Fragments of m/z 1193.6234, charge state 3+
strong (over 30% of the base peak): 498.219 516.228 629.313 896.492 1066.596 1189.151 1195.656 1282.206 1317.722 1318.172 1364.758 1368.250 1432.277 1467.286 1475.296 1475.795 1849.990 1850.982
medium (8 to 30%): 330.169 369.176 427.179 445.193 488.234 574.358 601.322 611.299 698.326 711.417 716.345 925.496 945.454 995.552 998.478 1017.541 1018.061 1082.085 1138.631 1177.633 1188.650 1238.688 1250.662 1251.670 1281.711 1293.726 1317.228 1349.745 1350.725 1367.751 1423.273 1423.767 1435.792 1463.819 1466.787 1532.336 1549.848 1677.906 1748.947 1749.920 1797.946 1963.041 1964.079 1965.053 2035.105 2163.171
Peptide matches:
* SLEDALSQTASVTLQ(deam)AITAQNAAVQAVNAHSNILK	55%
* SLEDALSQTASVTLQAITAQ(deam)NAAVQAVNAHSNILK	5%
The peaks do not settle the modification site.
Observed mass: 3577.848 Da
Ion assignments, assuming the first: 330.169 (b3), 427.179 (b4-H2O), 445.193 (b4), 488.234 (a5), 498.219 (b5-H2O), 516.228 (b5), 574.358 (y5), 601.322 (a6), 611.299 (b6-H2O), 629.313 (b6), 698.326 (b7-H2O), 711.417 (y6), 716.345 (b7), 896.492 (y8), 925.496 (y18^2), 945.454 (b9), 995.552 (y9), 998.478 (b10-H2O), 1017.541 (y20^2), 1066.596 (y10), 1082.085 (y21^2), 1138.631 (y22^2), 1177.633 (y11-NH3), 1189.151 (y23^2), 1238.688 (y24^2), 1282.206 (y25^2), 1293.726 (y12), 1317.722 (y26^2), 1364.758 (y13), 1368.250 (y27^2), 1423.273 (y28-H2O^2), 1423.767 (y28-NH3^2), 1432.277 (y28^2), 1435.792 (y14), 1466.787 (y29-H2O^2), 1467.286 (y29-NH3^2), 1475.795 (y29^2), 1532.336 (y30^2), 1549.848 (y15), 1677.906 (y16), 1748.947 (y17), 1849.990 (y18), 1850.982 (y18 iso1), 1963.041 (y19), 2163.171 (y21)

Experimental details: This sample is of Cricetulus griseus origin. Recorded for this sample: strain: CHO-K1 (monoclonal antibody producing); material: cells; medium: SFM-II; treatment: temperature shift to 31 °C. Peptides were produced with trypsin as the protease. The instrument was Orbitrap Eclipse, and the fragmentation method was HCD.